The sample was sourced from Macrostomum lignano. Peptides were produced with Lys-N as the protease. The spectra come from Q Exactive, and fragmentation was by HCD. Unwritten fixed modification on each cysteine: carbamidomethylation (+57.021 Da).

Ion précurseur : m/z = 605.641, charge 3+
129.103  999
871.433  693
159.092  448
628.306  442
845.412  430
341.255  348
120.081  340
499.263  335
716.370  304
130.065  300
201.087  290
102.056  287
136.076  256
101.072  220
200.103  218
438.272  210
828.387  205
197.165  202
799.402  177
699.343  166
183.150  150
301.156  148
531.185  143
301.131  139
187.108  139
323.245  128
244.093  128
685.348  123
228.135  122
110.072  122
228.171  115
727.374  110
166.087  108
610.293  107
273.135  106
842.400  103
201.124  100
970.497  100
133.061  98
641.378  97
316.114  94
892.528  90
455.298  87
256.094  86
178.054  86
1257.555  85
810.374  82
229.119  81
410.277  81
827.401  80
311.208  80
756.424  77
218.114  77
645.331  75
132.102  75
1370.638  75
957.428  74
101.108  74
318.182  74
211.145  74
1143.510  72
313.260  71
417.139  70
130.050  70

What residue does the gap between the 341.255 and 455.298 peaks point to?
The gap is 114.043, which matches asparagine (N), residue mass 114.043.

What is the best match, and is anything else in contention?
#1 KVINWDDVENRLDQA	secure

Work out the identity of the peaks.
218.114	y2
716.370	y6
845.412	y7
228.171	b2
341.255	b3
455.298	b4
641.378	b5
871.433	b7
970.497	b8
685.348	b11^2+
799.402	b13^2+
200.103	y2-18
201.087	y2-17
316.114	y3-17
699.343	y6-17
827.401	y7-18
828.387	y7-17
211.145	b2-17
323.245	b3-18
438.272	b4-17
101.108	a1
313.260	a3
417.139	int. WDD
499.263	int. VENR
531.185	int. NWDD
101.072	Q immonium
102.056	E immonium
159.092	W immonium

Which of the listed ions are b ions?
b2, b3, b4, b5, b7, b8, b11 and b13.